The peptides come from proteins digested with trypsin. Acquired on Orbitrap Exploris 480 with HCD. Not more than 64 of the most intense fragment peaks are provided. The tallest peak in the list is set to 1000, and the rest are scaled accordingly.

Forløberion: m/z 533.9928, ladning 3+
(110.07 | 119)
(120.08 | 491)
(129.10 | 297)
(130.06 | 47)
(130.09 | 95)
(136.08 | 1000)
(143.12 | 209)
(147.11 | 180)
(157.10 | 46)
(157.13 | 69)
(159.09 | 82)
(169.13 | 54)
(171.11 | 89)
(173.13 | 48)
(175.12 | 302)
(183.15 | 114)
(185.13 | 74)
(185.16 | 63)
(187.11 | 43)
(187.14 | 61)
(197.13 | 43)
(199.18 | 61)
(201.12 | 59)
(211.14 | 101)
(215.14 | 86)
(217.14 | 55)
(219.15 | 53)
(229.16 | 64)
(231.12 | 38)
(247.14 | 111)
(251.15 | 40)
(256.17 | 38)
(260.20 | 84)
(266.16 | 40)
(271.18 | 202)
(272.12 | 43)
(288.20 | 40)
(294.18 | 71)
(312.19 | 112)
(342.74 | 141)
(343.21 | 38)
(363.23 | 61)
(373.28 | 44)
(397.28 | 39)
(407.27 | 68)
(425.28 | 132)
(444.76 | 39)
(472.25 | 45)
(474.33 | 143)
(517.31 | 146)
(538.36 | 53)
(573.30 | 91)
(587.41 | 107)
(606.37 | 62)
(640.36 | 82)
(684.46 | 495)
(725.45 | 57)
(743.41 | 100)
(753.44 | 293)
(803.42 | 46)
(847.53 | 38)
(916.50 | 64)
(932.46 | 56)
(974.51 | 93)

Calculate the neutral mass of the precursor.
1598.957 Da, i.e. (m/z − 1.00728) × 3.

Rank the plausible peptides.
KHIIGGFYPLTLLK
Posterior probability: 99%

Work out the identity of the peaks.
* 110.07 = immonium H
* 120.08 = immonium F
* 129.10 = y1-H2O
* 130.09 = y1-NH3
* 136.08 = immonium Y
* 143.12 = internal IG-CO
* 147.11 = y1
* 171.11 = internal IG
* 183.15 = internal PL-CO
* 187.14 = y3 2+
* 197.13 = internal LT-H2O
* 211.14 = internal PL
* 215.14 = internal LT
* 229.16 = y4-NH3 2+
* 251.15 = internal HI
* 260.20 = y2
* 266.16 = b2
* 294.18 = internal PLT-H2O
* 312.19 = internal PLT
* 342.74 = y6 2+
* 373.28 = y3
* 425.28 = internal PLTL
* 474.33 = y4
* 538.36 = internal PLTLL
* 587.41 = y5
* 606.37 = b6
* 684.46 = y6
* 753.44 = b7
* 847.53 = y7
* 916.50 = b8

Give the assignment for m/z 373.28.
The ion y3 gives the peak at m/z 373.28; it corresponds to the last 3 residues (LLK), charge 1+.

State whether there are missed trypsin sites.
The missed-cleavage count is 1, with no cut after K1.